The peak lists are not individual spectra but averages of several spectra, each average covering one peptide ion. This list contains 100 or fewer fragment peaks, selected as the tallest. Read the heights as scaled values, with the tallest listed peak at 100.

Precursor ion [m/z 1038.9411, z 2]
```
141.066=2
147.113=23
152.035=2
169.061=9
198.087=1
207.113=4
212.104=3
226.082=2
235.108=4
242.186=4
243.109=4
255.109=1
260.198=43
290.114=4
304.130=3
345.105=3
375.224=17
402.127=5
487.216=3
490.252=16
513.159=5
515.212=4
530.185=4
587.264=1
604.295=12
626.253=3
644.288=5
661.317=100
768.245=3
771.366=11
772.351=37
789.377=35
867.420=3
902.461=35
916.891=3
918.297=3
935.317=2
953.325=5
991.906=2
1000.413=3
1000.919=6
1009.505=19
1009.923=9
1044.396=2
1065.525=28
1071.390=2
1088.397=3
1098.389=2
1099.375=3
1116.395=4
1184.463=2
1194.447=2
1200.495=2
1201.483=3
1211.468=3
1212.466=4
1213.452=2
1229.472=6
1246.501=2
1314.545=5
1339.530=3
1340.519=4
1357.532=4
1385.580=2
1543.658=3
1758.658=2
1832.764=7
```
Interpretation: GQGCYASAGGC[+57.0215]YLQGNDDLK, 99%
Modified residues: carbamidomethylation on C11
Calculated mass: 2075.8677 Da
Backbone bonds with an ion: 10 of 19
Residues the ladder does not order: G1-G3, C4-C11
Assigned peaks: 147.113 is y1, 169.061 is b2-NH3, 207.113 is internal-YA-CO, 226.082 is b3-NH3, 235.108 is internal-YA, 242.186 is y2-H2O, 243.109 is b3, 260.198 is y2, 345.105 is internal-NDD, 375.224 is y3, 402.127 is internal-GNDD, 490.252 is y4, 587.264 is y5-NH3, 604.295 is y5, 644.288 is y6-NH3, 661.317 is y6, 771.366 is y7-H2O, 772.351 is y7-NH3, 789.377 is y7, 902.461 is y8, 1065.525 is y9

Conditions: The sample material stems from Escherichia coli. Fragmentation | HCD.